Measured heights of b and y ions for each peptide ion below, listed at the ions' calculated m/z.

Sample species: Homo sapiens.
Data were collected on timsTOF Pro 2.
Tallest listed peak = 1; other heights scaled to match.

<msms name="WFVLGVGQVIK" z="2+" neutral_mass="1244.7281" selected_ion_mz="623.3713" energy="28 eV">
<peaks>
<ion mz="813.519" ab="1.000" label="y8"/>
<ion mz="700.435" ab="0.972" label="y7"/>
<ion mz="912.588" ab="0.756" label="y9"/>
<ion mz="334.155" ab="0.581" label="b2"/>
<ion mz="546.307" ab="0.524" label="b4"/>
<ion mz="544.345" ab="0.380" label="y5"/>
<ion mz="433.223" ab="0.333" label="b3"/>
<ion mz="643.414" ab="0.293" label="y6"/>
<ion mz="359.265" ab="0.291" label="y3"/>
<ion mz="1059.656" ab="0.254" label="y10"/>
<ion mz="887.477" ab="0.244" label="b8"/>
<ion mz="759.419" ab="0.204" label="b7"/>
<ion mz="986.546" ab="0.172" label="b9"/>
<ion mz="702.397" ab="0.163" label="b6"/>
<ion mz="603.329" ab="0.143" label="b5"/>
</peaks>
</msms>

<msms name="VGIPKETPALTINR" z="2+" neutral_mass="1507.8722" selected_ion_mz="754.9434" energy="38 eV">
<peaks>
<ion mz="1142.653" ab="1.000" label="y10"/>
<ion mz="624.372" ab="0.695" label="b6"/>
<ion mz="784.468" ab="0.672" label="y7"/>
<ion mz="1006.593" ab="0.649" label="b10"/>
<ion mz="885.515" ab="0.626" label="y8"/>
<ion mz="402.246" ab="0.344" label="y3"/>
<ion mz="1014.558" ab="0.313" label="y9"/>
<ion mz="1239.706" ab="0.290" label="y11"/>
<ion mz="725.419" ab="0.069" label="b7"/>
</peaks>
</msms>

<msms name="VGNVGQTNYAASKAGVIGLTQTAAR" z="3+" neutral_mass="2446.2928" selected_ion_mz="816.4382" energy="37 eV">
<peaks>
<ion mz="896.489" ab="1.000" label="y18^2+"/>
<ion mz="760.431" ab="0.968" label="y7"/>
<ion mz="759.389" ab="0.929" label="b16^2+"/>
<ion mz="465.772" ab="0.889" label="y9^2+"/>
<ion mz="815.931" ab="0.778" label="b17^2+"/>
<ion mz="709.855" ab="0.770" label="b15^2+"/>
<ion mz="555.289" ab="0.722" label="b6"/>
<ion mz="1011.042" ab="0.707" label="y20^2+"/>
<ion mz="817.453" ab="0.683" label="y8"/>
<ion mz="546.299" ab="0.675" label="y5"/>
<ion mz="271.140" ab="0.667" label="b3"/>
<ion mz="1089.087" ab="0.659" label="y22^2+"/>
<ion mz="947.013" ab="0.643" label="y19^2+"/>
<ion mz="1039.553" ab="0.619" label="y21^2+"/>
<ion mz="370.208" ab="0.548" label="b4"/>
<ion mz="930.537" ab="0.516" label="y9"/>
<ion mz="1174.620" ab="0.500" label="y24^2+"/>
<ion mz="757.936" ab="0.492" label="y16^2+"/>
<ion mz="647.347" ab="0.484" label="y6"/>
<ion mz="1157.664" ab="0.460" label="y12"/>
<ion mz="1146.109" ab="0.341" label="y23^2+"/>
<ion mz="1086.627" ab="0.254" label="y11"/>
</peaks>
</msms>

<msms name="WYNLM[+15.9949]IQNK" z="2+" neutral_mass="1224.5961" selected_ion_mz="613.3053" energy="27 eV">
<peaks>
<ion mz="464.193" ab="1.000" label="b3"/>
<ion mz="649.334" ab="0.951" label="y5"/>
<ion mz="876.461" ab="0.951" label="y7"/>
<ion mz="577.277" ab="0.915" label="b4"/>
<ion mz="389.214" ab="0.860" label="y3"/>
<ion mz="1039.524" ab="0.622" label="y8"/>
<ion mz="1079.498" ab="0.616" label="b8"/>
<ion mz="724.312" ab="0.561" label="b5"/>
<ion mz="762.418" ab="0.500" label="y6"/>
<ion mz="502.298" ab="0.372" label="y4"/>
<ion mz="965.455" ab="0.299" label="b7"/>
</peaks>
</msms>

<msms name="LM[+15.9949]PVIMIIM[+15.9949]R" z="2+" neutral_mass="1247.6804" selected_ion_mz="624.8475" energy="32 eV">
<peaks>
<ion mz="792.447" ab="1.000" label="y6"/>
<ion mz="261.127" ab="0.577" label="b2"/>
<ion mz="457.248" ab="0.504" label="b4"/>
<ion mz="927.541" ab="0.446" label="b8"/>
<ion mz="988.568" ab="0.383" label="y8"/>
<ion mz="814.457" ab="0.275" label="b7"/>
<ion mz="891.515" ab="0.216" label="y7"/>
<ion mz="679.363" ab="0.207" label="y5"/>
</peaks>
</msms>

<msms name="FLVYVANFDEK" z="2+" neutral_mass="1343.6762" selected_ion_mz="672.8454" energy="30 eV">
<peaks>
<ion mz="822.399" ab="1.000" label="y7"/>
<ion mz="523.292" ab="0.863" label="b4"/>
<ion mz="360.228" ab="0.672" label="b3"/>
<ion mz="261.160" ab="0.634" label="b2"/>
<ion mz="622.360" ab="0.623" label="b5"/>
<ion mz="391.182" ab="0.612" label="y3"/>
<ion mz="1084.531" ab="0.590" label="y9"/>
<ion mz="652.294" ab="0.492" label="y5"/>
<ion mz="723.331" ab="0.399" label="y6"/>
<ion mz="985.463" ab="0.394" label="y8"/>
<ion mz="1197.615" ab="0.131" label="y10"/>
</peaks>
</msms>

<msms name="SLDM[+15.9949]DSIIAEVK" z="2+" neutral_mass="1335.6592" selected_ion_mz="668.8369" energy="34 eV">
<peaks>
<ion mz="874.488" ab="1.000" label="y8"/>
<ion mz="778.329" ab="0.930" label="b7"/>
<ion mz="446.261" ab="0.732" label="y4"/>
<ion mz="665.245" ab="0.613" label="b6"/>
<ion mz="1021.523" ab="0.591" label="y9"/>
<ion mz="246.181" ab="0.549" label="y2"/>
<ion mz="962.450" ab="0.549" label="b9"/>
<ion mz="759.461" ab="0.486" label="y7"/>
<ion mz="578.213" ab="0.465" label="b5"/>
<ion mz="1190.561" ab="0.451" label="b11"/>
<ion mz="891.413" ab="0.430" label="b8"/>
<ion mz="316.150" ab="0.423" label="b3"/>
<ion mz="559.345" ab="0.197" label="y5"/>
<ion mz="1136.550" ab="0.176" label="y10"/>
</peaks>
</msms>

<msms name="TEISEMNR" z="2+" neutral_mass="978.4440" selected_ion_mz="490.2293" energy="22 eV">
<peaks>
<ion mz="636.277" ab="1.000" label="y5"/>
<ion mz="749.361" ab="0.790" label="y6"/>
<ion mz="231.098" ab="0.237" label="b2"/>
<ion mz="420.202" ab="0.167" label="y3"/>
<ion mz="344.182" ab="0.118" label="b3"/>
<ion mz="549.245" ab="0.095" label="y4"/>
<ion mz="431.214" ab="0.093" label="b4"/>
<ion mz="878.404" ab="0.072" label="y7"/>
</peaks>
</msms>

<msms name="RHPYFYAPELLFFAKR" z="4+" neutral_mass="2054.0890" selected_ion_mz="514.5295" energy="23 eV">
<peaks>
<ion mz="581.277" ab="1.000" label="b9^2+"/>
<ion mz="447.782" ab="0.733" label="y7^2+"/>
<ion mz="637.819" ab="0.666" label="b10^2+"/>
<ion mz="560.829" ab="0.621" label="y9^2+"/>
<ion mz="432.711" ab="0.483" label="b6^2+"/>
<ion mz="767.896" ab="0.417" label="b12^2+"/>
<ion mz="677.880" ab="0.407" label="y11^2+"/>
<ion mz="694.362" ab="0.324" label="b11^2+"/>
<ion mz="468.230" ab="0.308" label="b7^2+"/>
<ion mz="781.472" ab="0.275" label="y6"/>
<ion mz="596.348" ab="0.271" label="y10^2+"/>
<ion mz="521.319" ab="0.265" label="y4"/>
<ion mz="351.180" ab="0.263" label="b5^2+"/>
<ion mz="1120.651" ab="0.257" label="y9"/>
<ion mz="668.388" ab="0.248" label="y5"/>
<ion mz="1023.599" ab="0.240" label="y8"/>
<ion mz="294.167" ab="0.238" label="b2"/>
<ion mz="701.352" ab="0.228" label="b5"/>
<ion mz="374.251" ab="0.214" label="y3"/>
<ion mz="832.945" ab="0.198" label="y13^2+"/>
<ion mz="894.556" ab="0.194" label="y7"/>
<ion mz="751.414" ab="0.187" label="y12^2+"/>
<ion mz="554.283" ab="0.163" label="b4"/>
<ion mz="935.452" ab="0.159" label="b7"/>
<ion mz="864.415" ab="0.147" label="b6"/>
<ion mz="940.996" ab="0.073" label="b15^2+"/>
<ion mz="1161.548" ab="0.024" label="b9"/>
</peaks>
</msms>